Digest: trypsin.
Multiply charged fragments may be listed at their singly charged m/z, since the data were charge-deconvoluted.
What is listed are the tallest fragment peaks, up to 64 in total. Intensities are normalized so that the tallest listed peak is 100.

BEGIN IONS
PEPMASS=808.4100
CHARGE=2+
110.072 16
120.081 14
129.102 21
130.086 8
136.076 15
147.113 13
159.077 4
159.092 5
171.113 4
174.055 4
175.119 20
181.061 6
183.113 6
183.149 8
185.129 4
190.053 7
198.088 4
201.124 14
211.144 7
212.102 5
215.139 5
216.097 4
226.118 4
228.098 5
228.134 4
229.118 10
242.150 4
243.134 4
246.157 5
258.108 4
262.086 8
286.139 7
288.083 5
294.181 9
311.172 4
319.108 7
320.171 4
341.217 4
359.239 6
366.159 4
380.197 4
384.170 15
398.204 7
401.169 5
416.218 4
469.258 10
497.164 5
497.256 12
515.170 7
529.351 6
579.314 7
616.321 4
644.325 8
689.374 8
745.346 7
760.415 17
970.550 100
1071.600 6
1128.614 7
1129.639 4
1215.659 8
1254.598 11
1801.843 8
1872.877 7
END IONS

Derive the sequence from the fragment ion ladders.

For the precursor at m/z 808.4100 in charge state 2+, the neutral mass is 1614.805 Da.

We read the y series from the C-terminus, starting from water plus a proton (19.018):
y1 175.119: +156.101 = R
y2 246.157: +71.038 = A
y3 359.239: +113.082 = L/I
y5 529.351: +170.112 = possibly A + V, or G + L/I (order not shown)
y6 689.374: +160.023 = C(+57.02)
y7 760.415: +71.041 = A
y9 970.550: +210.135 = possibly L/I + P (order not shown)
y10 1071.600: +101.050 = T
y11 1128.614: +57.014 = G
y12 1215.659: +87.045 = S
Delta mass, final y ion to intact peptide (MH+): 400.15 = a stretch of undetermined residues

b fragments, read from the N-terminus, starting with one proton (1.007):
b2 229.118: +228.111 = possibly D + L/I, or E + V, or M + P (order not shown)
b3 286.139: +57.021 = G
b4 401.169: +115.030 = D

From these steps alone: [gap 228.111]GDSGT[gap 210.135]AC[Carbamidomethyl][gap 170.112]LAR. Each L may be isoleucine.

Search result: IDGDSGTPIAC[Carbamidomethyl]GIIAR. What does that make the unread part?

ID weighs 228.111, for the gap of 228.111.
PI weighs 210.137, for the gap of 210.135.
GI weighs 170.106, for the gap of 170.112.
Its calculated mass is 1614.804 Da, and the precursor gives 1614.805.

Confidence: confident
Assignments:
175.119  y1
201.124  a2
229.118  b2
246.157  y2
286.139  b3
288.083  int. DGD
359.239  y3
401.169  b4
529.351  y5
689.374  y6
760.415  y7
970.550  y9
1071.600  y10
1128.614  y11
1215.659  y12